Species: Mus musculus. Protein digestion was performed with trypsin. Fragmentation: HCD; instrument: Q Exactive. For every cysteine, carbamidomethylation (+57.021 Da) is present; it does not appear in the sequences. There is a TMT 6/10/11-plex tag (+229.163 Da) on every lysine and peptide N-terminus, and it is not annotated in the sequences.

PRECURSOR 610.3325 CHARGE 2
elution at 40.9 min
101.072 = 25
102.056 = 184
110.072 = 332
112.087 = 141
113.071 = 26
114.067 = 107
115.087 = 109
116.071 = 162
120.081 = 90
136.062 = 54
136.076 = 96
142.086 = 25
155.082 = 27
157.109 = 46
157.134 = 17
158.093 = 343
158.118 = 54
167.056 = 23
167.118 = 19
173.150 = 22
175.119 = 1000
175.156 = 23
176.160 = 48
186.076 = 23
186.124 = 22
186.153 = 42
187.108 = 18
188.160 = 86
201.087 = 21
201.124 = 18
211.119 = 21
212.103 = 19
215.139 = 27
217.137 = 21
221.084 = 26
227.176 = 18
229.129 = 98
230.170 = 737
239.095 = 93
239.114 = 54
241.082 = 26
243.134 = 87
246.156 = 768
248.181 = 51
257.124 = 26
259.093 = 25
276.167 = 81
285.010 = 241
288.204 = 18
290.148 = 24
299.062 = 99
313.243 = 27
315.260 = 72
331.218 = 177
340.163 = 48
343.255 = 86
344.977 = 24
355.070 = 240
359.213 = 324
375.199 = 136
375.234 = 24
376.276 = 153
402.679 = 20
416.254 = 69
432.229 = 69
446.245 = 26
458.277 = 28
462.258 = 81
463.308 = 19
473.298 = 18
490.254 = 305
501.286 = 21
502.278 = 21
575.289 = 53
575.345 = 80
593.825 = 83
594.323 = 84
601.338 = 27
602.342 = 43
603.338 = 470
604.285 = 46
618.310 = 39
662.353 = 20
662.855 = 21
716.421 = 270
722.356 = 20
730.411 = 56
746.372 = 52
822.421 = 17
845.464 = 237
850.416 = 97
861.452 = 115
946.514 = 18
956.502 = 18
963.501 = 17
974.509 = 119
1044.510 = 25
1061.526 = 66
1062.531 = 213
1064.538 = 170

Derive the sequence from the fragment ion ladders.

With m/z 610.3325 and charge 2+, the precursor has a neutral mass of 1218.650 Da.

y series, C-terminal residue first, counted from water plus a proton (19.018):
y1 175.119: +156.101 = R
y2 246.156: +71.037 = A
y3 375.199: +129.043 = E
y? 730.411: +355.212 = a stretch of undetermined residues
y? 861.452: +131.041 = M
The gap from the last y ion to the whole peptide (MH+) is 358.21, which corresponds to E with the terminal +229.16

The b ions, taken from the N-terminus, build up from a proton (1.007):
b1 359.213: +358.206 = E with the terminal +229.16
b2 490.254: +131.041 = M
b3 603.338: +113.084 = L/I
b4 716.421: +113.083 = L/I
b5 845.464: +129.043 = E
b6 974.509: +129.045 = E
MH+ less water exceeds the last b ion by 227.14, corresponding to a gap that may be A + R, or L/I + N, or Q + V (this step gives no order)

So the match is EMLLEEAR, and its mass works out to 1218.648 Da. Caveat: nothing in these steps tells L from I.

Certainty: 99%
Interpreted peaks:
y1: 175.119
y2: 246.156
y3: 375.199
y6: 730.411
y7: 861.452
b1: 359.213
b2: 490.254
b3: 603.338
b4: 716.421
b5: 845.464
b6: 974.509
y1-H2O: 157.109
y1-NH3: 158.093
y2-NH3: 229.129
b6-H2O: 956.502
a1: 331.218
a2: 462.258
a3: 575.345
a6: 946.514
internal EA: 201.087
internal LE-CO: 215.139
internal LL: 227.176
internal EE-H2O: 241.082
internal LE: 243.134
internal EE: 259.093
immonium E: 102.056
immonium R-NH3: 112.087
intact tag: 230.170